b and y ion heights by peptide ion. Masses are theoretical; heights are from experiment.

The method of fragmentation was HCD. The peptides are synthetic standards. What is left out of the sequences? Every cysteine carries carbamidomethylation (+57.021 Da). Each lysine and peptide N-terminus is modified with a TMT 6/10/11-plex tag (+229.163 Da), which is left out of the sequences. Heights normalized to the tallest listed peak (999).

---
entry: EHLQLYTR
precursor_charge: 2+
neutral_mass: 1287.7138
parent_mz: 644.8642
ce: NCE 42
mz: [175.119, 276.167, 359.213, 369.211, 425.753, 439.230, 465.761, 496.272, 552.314, 609.356, 680.373, 737.414, 793.457, 850.498, 930.516, 1013.562]
rel_int: [659, 110, 659, 999, 150, 120, 50, 919, 130, 609, 220, 569, 250, 170, 450, 40]
ion: ["y1", "y2", "b1", "b4²⁺", "b5²⁺", "y3", "y7²⁺", "b2", "y4", "b3", "y5", "b4", "y6", "b5", "y7", "b6"]

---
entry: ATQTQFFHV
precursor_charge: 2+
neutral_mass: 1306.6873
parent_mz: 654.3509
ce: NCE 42
mz: [255.145, 301.207, 402.214, 402.255, 530.314, 631.361, 759.420, 906.488, 1053.557]
rel_int: [879, 240, 40, 250, 589, 490, 999, 370, 60]
ion: ["y2", "b1", "y3", "b2", "b3", "b4", "b5", "b6", "b7"]

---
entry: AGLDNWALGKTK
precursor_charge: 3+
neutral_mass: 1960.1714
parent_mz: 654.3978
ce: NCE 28
mz: [301.207, 358.229, 376.276, 417.794, 446.305, 471.313, 477.323, 502.847, 538.366, 586.340, 631.405, 688.427, 700.383, 742.935, 745.940, 793.459, 802.482, 830.993, 834.581, 886.462, 891.603, 957.499, 1004.687, 1070.583, 1075.724, 1127.605]
rel_int: [300, 150, 350, 100, 450, 200, 450, 400, 300, 999, 200, 699, 699, 250, 150, 100, 200, 300, 100, 250, 599, 350, 450, 200, 250, 50]
ion: ["b1", "b2", "y1", "y3²⁺", "y4²⁺", "b3", "y2", "y5²⁺", "y6²⁺", "b4", "y7²⁺", "y8²⁺", "b5", "b10²⁺", "y9²⁺", "b11²⁺", "y10²⁺", "y11²⁺", "y3", "b6", "y4", "b7", "y5", "b8", "y6", "b9"]

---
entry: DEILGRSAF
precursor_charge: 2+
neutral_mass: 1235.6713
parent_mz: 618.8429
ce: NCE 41
mz: [166.086, 237.123, 324.155, 345.197, 457.269, 474.240, 480.257, 500.785, 536.303, 537.278, 587.324, 650.362, 700.408, 757.429, 763.446, 892.489, 913.530]
rel_int: [270, 110, 20, 370, 260, 879, 40, 60, 100, 140, 999, 160, 579, 260, 260, 689, 20]
ion: ["y1", "y2", "y3", "b1", "b6²⁺", "b2", "y4", "b7²⁺", "b8²⁺", "y5", "b3", "y6", "b4", "b5", "y7", "y8", "b6"]

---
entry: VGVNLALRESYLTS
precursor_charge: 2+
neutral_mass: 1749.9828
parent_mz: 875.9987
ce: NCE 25
mz: [207.098, 320.182, 329.239, 386.260, 483.245, 485.328, 526.843, 591.364, 599.371, 634.880, 712.456, 716.411, 772.954, 783.493, 823.477, 855.421, 896.577, 968.505, 1039.542, 1152.626, 1266.669, 1365.737, 1422.759]
rel_int: [70, 30, 320, 60, 10, 140, 100, 150, 70, 70, 70, 230, 809, 60, 999, 60, 70, 30, 50, 10, 70, 30, 100]
ion: ["y2", "y3", "b1", "b2", "y4", "b3", "b8²⁺", "b9²⁺", "b4", "b10²⁺", "b5", "b11²⁺", "b12²⁺", "b6", "b13²⁺", "y7", "b7", "y8", "y9", "y10", "y11", "y12", "y13"]

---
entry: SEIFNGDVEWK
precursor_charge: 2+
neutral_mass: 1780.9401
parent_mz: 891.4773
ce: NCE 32
mz: [317.202, 376.276, 446.245, 559.329, 562.355, 691.398, 706.397, 790.466, 820.440, 877.462, 905.493, 962.514, 992.489, 1076.557, 1091.557, 1220.600, 1223.626, 1336.710, 1406.679]
rel_int: [300, 689, 999, 589, 709, 250, 330, 599, 190, 80, 60, 230, 579, 200, 160, 230, 200, 50, 50]
ion: ["b1", "y1", "b2", "b3", "y2", "y3", "b4", "y4", "b5", "b6", "y5", "y6", "b7", "y7", "b8", "b9", "y8", "y9", "b10"]

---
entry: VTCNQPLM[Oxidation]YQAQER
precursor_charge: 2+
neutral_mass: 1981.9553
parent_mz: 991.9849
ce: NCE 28
mz: [175.119, 304.162, 329.239, 430.286, 432.220, 503.257, 590.317, 631.316, 704.360, 794.379, 827.869, 832.418, 941.415, 1042.555, 1151.551, 1189.591, 1279.610, 1393.653, 1654.731]
rel_int: [549, 100, 909, 300, 70, 180, 170, 150, 250, 170, 70, 999, 70, 180, 410, 90, 60, 30, 70]
ion: ["y1", "y2", "b1", "b2", "y3", "y4", "b3", "y5", "b4", "y6", "y13²⁺", "b5", "y7", "b7", "y9", "b8", "y10", "y11", "y13"]

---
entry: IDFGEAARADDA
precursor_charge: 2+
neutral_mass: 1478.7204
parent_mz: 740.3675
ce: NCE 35
mz: [205.082, 320.109, 343.254, 391.146, 458.281, 545.298, 547.247, 580.817, 605.350, 618.284, 638.330, 662.371, 689.321, 695.844, 791.414, 818.364, 862.451, 875.385, 1022.454, 1137.481]
rel_int: [80, 20, 280, 10, 809, 210, 30, 30, 100, 70, 789, 140, 210, 999, 410, 100, 240, 100, 460, 210]
ion: ["y2", "y3", "b1", "y4", "b2", "b8²⁺", "y5", "b9²⁺", "b3", "y6", "b10²⁺", "b4", "y7", "b11²⁺", "b5", "y8", "b6", "y9", "y10", "y11"]

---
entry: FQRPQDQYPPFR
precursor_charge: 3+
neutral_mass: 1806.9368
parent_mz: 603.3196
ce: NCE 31
mz: [175.119, 258.650, 322.187, 331.203, 377.239, 379.729, 419.240, 443.758, 501.272, 505.297, 516.293, 565.301, 574.280, 646.833, 679.356, 695.359, 716.360, 743.886, 807.415, 817.420, 922.442, 1129.595, 1147.553, 1292.658]
rel_int: [539, 70, 20, 160, 60, 40, 60, 30, 999, 120, 450, 450, 70, 929, 160, 240, 90, 90, 490, 410, 100, 40, 160, 50]
ion: ["y1", "y4²⁺", "y2", "b3²⁺", "b1", "b4²⁺", "y3", "b5²⁺", "b6²⁺", "b2", "y4", "b7²⁺", "y9²⁺", "b8²⁺", "y5", "b9²⁺", "y11²⁺", "b10²⁺", "y6", "b11²⁺", "y7", "b7", "y9", "b8"]

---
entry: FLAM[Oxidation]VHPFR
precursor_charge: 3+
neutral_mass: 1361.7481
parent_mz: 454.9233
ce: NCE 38
mz: [175.119, 210.124, 278.653, 322.187, 328.187, 377.239, 419.240, 490.323, 556.299, 561.360, 655.367, 708.395, 807.464]
rel_int: [280, 40, 140, 70, 10, 180, 999, 250, 190, 460, 60, 140, 30]
ion: ["y1", "y3²⁺", "y4²⁺", "y2", "y5²⁺", "b1", "y3", "b2", "y4", "b3", "y5", "b4", "b5"]

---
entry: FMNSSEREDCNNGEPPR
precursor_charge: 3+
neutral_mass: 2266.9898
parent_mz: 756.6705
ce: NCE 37
mz: [175.119, 272.172, 369.224, 377.239, 508.279, 541.269, 555.289, 622.322, 663.303, 669.331, 672.292, 709.354, 783.374, 796.386, 800.340, 857.362, 885.872, 925.429, 943.405, 946.387, 950.394, 1047.446, 1058.432]
rel_int: [280, 110, 999, 120, 80, 100, 70, 60, 380, 60, 50, 70, 50, 70, 100, 60, 120, 100, 200, 70, 450, 80, 90]
ion: ["y1", "y2", "y3", "b1", "b2", "b7²⁺", "y5", "b3", "b9²⁺", "y6", "y11²⁺", "b4", "y7", "b5", "b11²⁺", "b12²⁺", "b13²⁺", "b6", "y8", "y16²⁺", "b14²⁺", "b16²⁺", "y9"]

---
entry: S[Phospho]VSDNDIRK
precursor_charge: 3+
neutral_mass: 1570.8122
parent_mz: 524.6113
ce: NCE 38
mz: [266.692, 323.234, 376.276, 397.169, 437.769, 538.799, 588.333, 698.296, 927.366]
rel_int: [20, 999, 130, 20, 180, 30, 30, 20, 40]
ion: ["y2²⁺", "y3²⁺", "y1", "b1", "y5²⁺", "y7²⁺", "y8²⁺", "b4", "b6"]